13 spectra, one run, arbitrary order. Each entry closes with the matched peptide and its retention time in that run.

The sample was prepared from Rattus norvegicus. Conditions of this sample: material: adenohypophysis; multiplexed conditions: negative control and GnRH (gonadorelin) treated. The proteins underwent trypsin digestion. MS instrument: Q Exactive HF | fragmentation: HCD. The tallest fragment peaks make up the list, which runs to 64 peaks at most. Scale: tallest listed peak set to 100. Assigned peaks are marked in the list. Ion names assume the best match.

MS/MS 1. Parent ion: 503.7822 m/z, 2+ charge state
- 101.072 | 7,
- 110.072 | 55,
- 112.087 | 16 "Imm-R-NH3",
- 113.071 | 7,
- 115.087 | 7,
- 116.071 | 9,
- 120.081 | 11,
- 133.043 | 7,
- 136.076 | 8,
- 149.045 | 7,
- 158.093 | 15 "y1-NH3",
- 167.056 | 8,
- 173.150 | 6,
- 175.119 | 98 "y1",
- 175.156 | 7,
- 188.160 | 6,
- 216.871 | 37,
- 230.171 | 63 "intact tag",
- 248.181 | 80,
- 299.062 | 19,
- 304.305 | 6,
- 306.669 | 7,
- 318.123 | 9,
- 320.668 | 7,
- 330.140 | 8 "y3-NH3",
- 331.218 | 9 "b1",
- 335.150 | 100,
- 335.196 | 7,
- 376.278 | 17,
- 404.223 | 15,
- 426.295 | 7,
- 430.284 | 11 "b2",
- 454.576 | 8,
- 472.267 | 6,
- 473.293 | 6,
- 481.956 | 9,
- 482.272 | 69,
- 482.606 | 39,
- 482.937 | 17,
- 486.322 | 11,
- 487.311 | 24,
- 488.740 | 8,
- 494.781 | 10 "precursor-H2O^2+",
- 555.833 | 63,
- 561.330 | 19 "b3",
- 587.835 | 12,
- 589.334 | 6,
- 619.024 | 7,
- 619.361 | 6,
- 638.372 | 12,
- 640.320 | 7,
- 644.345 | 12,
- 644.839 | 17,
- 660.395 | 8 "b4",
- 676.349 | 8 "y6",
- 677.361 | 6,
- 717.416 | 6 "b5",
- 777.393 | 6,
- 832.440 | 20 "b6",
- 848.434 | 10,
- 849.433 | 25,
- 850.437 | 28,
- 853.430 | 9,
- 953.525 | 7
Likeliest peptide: [TMT6plex]-TVMVGDR
Match confidence: 95%
tR = 19.2 min

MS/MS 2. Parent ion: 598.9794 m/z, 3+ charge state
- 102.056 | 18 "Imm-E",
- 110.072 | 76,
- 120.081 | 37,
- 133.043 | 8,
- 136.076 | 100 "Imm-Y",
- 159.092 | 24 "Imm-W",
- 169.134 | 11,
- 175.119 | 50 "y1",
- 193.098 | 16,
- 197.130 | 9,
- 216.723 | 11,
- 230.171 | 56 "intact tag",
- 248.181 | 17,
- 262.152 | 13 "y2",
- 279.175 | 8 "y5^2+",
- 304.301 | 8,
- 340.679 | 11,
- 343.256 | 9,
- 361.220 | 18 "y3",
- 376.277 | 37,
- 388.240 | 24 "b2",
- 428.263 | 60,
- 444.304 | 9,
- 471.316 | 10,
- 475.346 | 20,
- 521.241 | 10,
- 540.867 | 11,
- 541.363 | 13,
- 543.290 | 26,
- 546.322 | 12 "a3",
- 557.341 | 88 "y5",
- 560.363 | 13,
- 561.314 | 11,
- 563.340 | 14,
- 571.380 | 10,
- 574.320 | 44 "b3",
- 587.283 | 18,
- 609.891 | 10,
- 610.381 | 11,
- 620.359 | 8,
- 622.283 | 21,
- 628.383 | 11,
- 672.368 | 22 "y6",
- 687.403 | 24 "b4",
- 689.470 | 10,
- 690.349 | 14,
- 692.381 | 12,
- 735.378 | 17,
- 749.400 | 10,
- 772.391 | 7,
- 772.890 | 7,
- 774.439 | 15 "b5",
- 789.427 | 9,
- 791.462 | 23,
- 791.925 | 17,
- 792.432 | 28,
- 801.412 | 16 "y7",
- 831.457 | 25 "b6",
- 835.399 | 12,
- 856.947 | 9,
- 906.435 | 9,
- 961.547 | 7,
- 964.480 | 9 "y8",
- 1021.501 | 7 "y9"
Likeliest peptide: [TMT6plex]-SAWLSGYEDPVVSR
Match confidence: 99%
Another precursor seems to contribute: [TMT6plex]-ITPSYVAFTPEGER, 3+, precursor 599.32. Ions: b2 444.304, y5 587.283, b4 628.383, y7 835.399, y8 906.435
tR = 44.4 min

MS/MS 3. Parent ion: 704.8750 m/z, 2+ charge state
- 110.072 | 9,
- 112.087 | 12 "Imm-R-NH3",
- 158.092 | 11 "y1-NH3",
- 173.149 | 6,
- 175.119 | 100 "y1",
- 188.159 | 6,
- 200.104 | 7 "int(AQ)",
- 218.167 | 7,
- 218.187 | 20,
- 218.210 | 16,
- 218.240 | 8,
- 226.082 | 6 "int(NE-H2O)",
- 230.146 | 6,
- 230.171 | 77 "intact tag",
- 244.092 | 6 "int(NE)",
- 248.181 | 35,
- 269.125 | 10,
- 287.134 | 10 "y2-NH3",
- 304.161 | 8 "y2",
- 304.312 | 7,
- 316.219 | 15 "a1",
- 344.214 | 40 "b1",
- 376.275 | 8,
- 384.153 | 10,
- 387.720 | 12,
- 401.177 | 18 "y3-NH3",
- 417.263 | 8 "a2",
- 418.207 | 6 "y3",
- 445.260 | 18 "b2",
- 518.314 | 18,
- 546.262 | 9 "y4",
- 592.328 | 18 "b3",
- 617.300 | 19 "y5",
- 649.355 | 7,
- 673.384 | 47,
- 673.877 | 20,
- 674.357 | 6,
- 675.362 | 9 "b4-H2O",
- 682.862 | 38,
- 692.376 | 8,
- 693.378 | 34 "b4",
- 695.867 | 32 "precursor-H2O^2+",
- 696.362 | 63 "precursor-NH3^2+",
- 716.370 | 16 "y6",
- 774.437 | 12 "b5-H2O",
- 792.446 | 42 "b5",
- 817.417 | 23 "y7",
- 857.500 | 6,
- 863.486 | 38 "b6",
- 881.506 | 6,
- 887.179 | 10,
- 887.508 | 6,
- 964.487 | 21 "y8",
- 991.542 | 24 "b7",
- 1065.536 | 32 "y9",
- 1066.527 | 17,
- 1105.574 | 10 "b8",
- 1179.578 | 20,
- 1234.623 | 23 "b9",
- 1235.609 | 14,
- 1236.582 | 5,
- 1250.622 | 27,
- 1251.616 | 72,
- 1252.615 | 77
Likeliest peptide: [TMT6plex]-NTFTVAQNER
Match confidence: 99%
tR = 21.7 min

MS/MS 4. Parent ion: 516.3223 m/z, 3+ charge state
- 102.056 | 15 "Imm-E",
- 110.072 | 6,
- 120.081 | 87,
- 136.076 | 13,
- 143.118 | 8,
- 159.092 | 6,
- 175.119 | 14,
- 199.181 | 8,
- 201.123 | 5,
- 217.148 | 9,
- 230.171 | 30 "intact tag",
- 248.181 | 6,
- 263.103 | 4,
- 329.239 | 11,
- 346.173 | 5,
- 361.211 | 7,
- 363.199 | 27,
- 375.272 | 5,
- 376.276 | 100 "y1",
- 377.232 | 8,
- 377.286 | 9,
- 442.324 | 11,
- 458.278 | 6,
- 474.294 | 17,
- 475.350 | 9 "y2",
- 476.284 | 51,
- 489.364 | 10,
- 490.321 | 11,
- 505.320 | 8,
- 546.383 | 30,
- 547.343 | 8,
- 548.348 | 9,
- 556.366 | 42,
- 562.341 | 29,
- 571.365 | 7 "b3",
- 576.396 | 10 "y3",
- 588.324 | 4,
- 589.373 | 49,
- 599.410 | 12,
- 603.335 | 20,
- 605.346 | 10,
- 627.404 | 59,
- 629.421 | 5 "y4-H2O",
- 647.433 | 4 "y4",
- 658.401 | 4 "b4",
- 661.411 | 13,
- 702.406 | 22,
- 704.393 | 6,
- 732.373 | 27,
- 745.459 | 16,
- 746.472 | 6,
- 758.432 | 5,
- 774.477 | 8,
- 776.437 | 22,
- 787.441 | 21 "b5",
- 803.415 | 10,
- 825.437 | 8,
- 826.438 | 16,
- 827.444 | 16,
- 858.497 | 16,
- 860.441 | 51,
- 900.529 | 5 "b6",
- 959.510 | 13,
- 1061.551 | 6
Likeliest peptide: [TMT6plex]-LEVSELATVK[TMT6plex]
Match confidence: 99%
Another precursor seems to contribute: [TMT6plex]-VINAFDDGLK[TMT6plex], 3+, precursor 517.31. Ions: b2 442.324, y2 489.364, y3 546.383, b3 556.366, b4 627.404, y4 661.411, b5 774.477, y5 776.437, b8 1061.551
tR = 45.7 min

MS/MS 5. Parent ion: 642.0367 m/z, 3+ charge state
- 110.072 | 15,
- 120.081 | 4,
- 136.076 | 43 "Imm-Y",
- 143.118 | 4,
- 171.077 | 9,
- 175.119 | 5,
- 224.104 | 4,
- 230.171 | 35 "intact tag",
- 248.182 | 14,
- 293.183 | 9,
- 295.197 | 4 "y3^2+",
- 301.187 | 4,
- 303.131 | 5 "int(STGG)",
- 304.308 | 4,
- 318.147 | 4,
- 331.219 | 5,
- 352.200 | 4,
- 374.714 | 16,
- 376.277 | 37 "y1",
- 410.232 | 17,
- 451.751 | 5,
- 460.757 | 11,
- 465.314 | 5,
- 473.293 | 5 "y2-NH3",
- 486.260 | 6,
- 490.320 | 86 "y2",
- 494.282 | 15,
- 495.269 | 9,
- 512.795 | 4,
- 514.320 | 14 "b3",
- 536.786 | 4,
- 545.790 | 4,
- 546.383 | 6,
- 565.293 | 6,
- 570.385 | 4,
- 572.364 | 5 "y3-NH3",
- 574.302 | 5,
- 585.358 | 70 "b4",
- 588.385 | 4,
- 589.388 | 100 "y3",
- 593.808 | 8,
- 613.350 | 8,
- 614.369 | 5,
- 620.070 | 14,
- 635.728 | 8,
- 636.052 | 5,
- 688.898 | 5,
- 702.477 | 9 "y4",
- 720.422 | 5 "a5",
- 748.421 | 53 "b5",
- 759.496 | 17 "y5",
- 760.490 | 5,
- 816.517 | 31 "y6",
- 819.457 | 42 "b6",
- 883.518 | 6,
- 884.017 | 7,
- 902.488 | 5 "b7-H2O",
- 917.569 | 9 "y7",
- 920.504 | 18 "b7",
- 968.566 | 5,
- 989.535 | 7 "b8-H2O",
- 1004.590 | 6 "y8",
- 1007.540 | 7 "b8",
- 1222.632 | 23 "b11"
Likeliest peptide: [TMT6plex]-GNLAYATSTGGIVNK[TMT6plex]
Match confidence: 99%
tR = 37.1 min

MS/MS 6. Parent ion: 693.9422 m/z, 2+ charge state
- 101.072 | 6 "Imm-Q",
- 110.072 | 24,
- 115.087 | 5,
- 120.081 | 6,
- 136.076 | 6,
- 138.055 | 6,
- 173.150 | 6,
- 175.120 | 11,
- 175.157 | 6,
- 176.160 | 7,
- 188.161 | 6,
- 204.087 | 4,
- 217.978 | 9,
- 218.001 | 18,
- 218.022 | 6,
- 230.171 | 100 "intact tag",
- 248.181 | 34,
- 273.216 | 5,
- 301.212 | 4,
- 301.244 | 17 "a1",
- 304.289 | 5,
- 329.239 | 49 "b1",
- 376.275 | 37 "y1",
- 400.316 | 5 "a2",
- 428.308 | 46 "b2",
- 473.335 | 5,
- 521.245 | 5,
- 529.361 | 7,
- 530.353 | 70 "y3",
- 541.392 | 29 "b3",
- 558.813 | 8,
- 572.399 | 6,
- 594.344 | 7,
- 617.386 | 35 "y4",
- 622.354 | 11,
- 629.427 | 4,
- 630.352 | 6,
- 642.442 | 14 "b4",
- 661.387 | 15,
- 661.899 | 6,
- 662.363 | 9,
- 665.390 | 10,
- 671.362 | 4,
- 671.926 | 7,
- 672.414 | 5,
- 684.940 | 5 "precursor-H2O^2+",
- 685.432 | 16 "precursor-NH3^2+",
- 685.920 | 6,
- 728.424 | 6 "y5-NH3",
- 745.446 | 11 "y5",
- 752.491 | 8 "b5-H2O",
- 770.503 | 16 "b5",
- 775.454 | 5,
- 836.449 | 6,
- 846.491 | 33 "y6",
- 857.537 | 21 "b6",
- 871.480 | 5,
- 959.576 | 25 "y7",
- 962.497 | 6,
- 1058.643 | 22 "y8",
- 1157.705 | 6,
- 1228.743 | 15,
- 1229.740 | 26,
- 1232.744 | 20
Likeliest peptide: [TMT6plex]-VVITQSPGK[TMT6plex]
Match confidence: 99%
tR = 30.3 min

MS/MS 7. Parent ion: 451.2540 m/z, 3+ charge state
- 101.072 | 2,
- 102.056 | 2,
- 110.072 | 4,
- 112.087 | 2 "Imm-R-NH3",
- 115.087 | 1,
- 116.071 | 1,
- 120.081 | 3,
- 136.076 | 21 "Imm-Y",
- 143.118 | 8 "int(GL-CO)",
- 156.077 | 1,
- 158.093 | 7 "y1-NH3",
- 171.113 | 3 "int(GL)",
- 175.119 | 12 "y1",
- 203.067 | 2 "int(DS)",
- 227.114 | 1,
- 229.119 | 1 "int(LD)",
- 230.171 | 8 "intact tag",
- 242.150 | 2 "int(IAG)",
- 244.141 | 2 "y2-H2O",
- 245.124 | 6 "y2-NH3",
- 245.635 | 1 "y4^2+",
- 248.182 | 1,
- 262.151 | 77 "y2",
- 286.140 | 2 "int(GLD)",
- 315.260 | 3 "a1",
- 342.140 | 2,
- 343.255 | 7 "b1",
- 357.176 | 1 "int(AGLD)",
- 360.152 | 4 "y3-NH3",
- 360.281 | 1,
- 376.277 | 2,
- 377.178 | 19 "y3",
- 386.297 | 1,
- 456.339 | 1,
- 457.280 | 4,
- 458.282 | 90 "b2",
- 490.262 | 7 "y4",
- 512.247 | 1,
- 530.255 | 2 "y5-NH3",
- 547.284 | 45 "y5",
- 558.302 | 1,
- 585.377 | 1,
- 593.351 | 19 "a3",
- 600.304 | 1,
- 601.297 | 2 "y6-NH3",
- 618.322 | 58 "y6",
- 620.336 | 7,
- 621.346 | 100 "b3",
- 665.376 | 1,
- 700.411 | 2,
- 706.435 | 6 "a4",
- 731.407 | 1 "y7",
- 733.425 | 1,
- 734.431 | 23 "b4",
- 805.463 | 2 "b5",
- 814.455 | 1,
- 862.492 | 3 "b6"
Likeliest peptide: [TMT6plex]-IDYIAGLDSR
Match confidence: 99%
tR = 43.9 min

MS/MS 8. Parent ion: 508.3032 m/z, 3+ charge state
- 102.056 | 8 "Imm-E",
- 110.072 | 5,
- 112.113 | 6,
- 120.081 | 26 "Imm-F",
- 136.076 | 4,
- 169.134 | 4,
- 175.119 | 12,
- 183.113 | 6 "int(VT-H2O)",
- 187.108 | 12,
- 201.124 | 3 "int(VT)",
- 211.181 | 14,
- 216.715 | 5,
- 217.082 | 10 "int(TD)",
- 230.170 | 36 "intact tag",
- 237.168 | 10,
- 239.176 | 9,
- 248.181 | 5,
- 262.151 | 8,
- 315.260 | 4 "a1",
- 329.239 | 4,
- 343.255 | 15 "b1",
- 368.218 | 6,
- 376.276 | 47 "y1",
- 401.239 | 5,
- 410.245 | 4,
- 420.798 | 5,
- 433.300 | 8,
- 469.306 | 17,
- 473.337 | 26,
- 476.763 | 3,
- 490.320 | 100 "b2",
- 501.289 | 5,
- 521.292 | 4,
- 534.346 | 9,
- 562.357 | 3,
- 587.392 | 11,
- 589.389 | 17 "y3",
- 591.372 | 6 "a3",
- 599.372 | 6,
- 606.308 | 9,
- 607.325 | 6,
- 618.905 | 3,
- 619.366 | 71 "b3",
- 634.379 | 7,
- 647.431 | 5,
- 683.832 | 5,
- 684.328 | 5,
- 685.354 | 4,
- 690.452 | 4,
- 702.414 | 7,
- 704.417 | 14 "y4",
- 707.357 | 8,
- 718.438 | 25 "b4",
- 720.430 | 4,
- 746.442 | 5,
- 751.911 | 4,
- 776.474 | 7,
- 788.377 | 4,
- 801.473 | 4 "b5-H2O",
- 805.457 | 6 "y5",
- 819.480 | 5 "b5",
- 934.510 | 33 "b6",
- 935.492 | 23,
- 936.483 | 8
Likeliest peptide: [TMT6plex]-LFEVTDVNK[TMT6plex]
Match confidence: 99%
tR = 45.3 min

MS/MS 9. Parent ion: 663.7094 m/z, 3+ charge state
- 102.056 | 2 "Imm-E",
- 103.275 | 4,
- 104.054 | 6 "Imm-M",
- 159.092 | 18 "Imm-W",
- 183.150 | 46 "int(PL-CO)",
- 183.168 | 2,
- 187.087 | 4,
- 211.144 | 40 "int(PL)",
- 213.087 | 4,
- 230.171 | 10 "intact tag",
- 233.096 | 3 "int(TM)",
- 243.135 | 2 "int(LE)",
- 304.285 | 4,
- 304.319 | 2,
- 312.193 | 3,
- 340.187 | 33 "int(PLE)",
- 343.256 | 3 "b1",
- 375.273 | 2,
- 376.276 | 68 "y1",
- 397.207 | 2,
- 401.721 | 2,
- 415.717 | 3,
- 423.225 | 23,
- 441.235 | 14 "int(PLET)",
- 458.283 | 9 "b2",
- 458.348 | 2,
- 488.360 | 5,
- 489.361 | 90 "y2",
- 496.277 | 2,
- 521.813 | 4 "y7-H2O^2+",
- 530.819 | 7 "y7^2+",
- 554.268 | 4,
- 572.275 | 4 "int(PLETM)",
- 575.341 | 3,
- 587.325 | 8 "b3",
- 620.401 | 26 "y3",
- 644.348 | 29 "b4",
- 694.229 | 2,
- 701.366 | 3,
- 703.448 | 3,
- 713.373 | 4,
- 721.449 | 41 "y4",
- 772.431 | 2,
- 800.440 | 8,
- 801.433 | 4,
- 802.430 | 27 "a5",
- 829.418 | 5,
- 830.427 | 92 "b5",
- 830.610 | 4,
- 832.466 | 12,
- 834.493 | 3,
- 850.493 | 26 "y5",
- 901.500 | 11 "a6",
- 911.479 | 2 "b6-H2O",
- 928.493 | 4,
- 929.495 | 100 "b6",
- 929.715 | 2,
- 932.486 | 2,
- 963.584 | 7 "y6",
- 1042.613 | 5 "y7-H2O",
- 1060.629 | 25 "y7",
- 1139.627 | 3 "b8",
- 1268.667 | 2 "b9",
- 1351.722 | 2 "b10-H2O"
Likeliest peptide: [TMT6plex]-LDEGWVPLETMIK[TMT6plex]
Match confidence: 99%
tR = 53.1 min

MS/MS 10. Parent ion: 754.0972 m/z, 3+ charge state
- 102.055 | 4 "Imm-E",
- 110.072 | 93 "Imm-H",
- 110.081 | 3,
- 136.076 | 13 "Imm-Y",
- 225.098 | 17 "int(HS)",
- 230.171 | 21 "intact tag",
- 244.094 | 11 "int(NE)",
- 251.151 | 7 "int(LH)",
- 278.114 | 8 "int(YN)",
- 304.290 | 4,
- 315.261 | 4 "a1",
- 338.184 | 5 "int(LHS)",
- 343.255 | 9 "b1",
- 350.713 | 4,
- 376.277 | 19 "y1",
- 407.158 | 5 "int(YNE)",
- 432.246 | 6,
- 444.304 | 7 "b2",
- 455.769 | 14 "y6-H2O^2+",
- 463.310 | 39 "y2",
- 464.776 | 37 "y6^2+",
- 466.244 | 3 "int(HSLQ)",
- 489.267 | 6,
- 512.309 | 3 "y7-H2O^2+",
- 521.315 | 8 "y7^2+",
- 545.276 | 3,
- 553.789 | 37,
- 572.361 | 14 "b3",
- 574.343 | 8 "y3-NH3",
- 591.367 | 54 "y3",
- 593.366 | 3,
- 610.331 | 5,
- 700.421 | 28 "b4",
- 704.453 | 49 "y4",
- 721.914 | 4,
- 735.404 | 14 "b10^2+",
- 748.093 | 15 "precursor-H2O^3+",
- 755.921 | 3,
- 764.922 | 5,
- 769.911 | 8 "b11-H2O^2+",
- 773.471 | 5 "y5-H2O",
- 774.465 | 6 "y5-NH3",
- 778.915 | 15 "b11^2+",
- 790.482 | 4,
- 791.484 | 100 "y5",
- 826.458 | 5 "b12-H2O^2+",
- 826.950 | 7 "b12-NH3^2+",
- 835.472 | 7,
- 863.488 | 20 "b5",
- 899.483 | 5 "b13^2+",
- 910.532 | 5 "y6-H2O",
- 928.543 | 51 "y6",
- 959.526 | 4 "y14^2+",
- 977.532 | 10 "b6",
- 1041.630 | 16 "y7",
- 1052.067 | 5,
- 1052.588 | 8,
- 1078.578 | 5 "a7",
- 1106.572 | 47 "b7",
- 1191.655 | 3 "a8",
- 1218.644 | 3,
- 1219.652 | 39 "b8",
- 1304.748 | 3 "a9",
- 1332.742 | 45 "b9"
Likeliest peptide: [TMT6plex]-LTQQYNELLHSLQSK[TMT6plex]
Match confidence: 99%
tR = 47.6 min

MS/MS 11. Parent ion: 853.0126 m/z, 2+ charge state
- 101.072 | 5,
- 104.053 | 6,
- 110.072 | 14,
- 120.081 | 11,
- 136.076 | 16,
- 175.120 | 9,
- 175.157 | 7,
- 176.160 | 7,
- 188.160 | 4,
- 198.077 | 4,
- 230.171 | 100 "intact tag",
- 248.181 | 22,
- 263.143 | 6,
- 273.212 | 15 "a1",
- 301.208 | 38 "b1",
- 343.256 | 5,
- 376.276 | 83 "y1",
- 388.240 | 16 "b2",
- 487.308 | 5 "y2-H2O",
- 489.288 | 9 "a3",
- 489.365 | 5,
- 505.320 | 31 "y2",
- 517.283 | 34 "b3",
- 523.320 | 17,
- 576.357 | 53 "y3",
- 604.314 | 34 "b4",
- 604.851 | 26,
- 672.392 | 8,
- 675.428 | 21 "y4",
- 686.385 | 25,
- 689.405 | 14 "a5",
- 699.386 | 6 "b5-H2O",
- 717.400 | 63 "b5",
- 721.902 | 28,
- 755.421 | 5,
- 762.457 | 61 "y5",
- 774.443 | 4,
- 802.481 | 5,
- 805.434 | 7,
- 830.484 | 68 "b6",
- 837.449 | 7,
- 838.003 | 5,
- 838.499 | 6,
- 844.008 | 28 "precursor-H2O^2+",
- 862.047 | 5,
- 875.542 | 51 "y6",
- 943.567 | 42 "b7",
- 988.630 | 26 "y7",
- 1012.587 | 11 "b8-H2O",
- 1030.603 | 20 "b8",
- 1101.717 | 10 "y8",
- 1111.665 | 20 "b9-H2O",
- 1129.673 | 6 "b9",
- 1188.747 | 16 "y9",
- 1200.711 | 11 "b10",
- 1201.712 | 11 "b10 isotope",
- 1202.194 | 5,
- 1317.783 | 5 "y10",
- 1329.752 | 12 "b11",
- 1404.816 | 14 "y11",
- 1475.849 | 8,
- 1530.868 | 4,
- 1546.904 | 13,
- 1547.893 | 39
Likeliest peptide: [TMT6plex]-ASESLILSVAEK[TMT6plex]
Match confidence: 99%
tR = 47.2 min

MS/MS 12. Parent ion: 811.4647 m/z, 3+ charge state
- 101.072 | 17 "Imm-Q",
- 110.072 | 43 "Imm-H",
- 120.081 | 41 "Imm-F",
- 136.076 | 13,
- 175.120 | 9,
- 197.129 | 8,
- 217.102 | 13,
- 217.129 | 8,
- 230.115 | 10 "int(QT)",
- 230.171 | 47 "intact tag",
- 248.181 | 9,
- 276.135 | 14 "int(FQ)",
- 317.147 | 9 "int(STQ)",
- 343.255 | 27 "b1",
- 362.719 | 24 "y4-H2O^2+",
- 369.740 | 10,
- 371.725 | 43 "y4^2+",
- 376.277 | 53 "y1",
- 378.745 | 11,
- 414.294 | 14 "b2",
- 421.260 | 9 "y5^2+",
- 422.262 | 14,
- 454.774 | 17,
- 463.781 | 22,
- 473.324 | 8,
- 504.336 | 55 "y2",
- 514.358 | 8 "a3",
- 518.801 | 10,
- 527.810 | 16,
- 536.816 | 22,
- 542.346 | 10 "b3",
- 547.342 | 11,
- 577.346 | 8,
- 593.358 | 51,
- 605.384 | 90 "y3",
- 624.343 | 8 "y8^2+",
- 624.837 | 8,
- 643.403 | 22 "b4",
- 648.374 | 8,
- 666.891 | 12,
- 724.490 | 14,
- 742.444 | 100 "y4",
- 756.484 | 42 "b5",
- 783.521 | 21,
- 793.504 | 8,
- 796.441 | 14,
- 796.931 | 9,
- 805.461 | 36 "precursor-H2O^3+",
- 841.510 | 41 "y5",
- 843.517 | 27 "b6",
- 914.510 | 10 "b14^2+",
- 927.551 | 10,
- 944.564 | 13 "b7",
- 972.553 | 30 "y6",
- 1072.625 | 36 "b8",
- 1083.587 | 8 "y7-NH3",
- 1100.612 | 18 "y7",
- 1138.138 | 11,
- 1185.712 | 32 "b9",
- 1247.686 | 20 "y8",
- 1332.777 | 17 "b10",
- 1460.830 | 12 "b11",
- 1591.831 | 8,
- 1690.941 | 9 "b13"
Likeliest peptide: [TMT6plex]-LAQTLSTQLFQMVHTQK[TMT6plex]
Match confidence: 99%
tR = 50.7 min

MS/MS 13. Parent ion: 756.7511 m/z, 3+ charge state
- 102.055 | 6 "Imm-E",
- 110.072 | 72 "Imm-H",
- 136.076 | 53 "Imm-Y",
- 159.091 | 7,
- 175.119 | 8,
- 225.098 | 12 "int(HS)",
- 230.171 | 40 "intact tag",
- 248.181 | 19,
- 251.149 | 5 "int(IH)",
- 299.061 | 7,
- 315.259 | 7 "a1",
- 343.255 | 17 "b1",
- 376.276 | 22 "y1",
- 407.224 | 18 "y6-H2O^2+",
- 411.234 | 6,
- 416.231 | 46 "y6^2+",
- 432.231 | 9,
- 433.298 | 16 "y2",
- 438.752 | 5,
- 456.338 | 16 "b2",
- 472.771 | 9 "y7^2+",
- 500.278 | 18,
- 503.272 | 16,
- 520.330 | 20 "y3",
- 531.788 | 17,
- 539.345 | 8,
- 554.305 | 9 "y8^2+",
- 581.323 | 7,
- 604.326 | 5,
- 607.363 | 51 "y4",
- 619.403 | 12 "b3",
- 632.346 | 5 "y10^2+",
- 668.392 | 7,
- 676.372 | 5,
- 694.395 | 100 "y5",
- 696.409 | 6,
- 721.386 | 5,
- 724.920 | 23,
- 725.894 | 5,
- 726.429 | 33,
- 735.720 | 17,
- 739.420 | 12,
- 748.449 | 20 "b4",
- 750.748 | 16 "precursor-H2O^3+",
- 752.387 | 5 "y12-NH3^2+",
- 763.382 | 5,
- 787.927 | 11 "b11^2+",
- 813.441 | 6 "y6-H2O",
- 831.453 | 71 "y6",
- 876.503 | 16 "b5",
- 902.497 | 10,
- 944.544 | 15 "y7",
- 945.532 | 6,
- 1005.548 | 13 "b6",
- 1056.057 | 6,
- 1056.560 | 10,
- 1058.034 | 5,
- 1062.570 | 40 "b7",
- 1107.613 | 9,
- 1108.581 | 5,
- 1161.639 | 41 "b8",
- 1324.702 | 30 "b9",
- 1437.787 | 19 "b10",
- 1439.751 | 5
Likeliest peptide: [TMT6plex]-IIYEQEGVYIHSSSGK[TMT6plex]
Match confidence: 99%
tR = 37.4 min